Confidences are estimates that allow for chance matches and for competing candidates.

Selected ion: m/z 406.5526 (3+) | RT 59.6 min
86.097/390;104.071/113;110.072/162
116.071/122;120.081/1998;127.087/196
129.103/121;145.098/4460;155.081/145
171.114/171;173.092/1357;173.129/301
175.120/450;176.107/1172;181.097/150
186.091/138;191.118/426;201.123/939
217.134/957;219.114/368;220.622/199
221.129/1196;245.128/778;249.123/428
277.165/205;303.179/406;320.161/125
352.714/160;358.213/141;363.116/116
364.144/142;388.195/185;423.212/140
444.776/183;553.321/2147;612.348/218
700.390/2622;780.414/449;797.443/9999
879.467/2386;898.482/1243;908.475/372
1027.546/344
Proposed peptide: TAFTPFLHQR - 99%
Mods: none; Elemental formula: C57H84N16O14; Calculated monoisotopic mass: 1216.6353 Da; Matched intensity: 81%; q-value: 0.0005; From protein: Folliculin (FLCN, Q8NFG4)
Ion assignments:
175.12  y1
303.18  y2
220.62  y3++
553.32  y4
277.17  y4++
700.39  y5
797.44  y6
898.48  y7
173.09  b2
320.16  b3
423.21  y3-NH3
780.41  y6-NH3
1027.55  y8-H2O
155.08  b2-H2O
145.10  a2
191.12  int(AF-CO)
217.13  int(PF-CO)
219.11  int(AF)
221.13  int(FT-CO)
245.13  int(PF)
249.12  int(FT)
358.21  int(PFL)
86.10  imm. L/I
110.07  imm. H
120.08  imm. F

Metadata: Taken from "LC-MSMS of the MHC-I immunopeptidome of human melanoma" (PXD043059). The sample analysed here came from Homo sapiens. Experimental condition: extract: MHC class I immunoprecipitated peptides. The peptides were measured without protease digestion. Tandem mass spectra were obtained on orbitrap.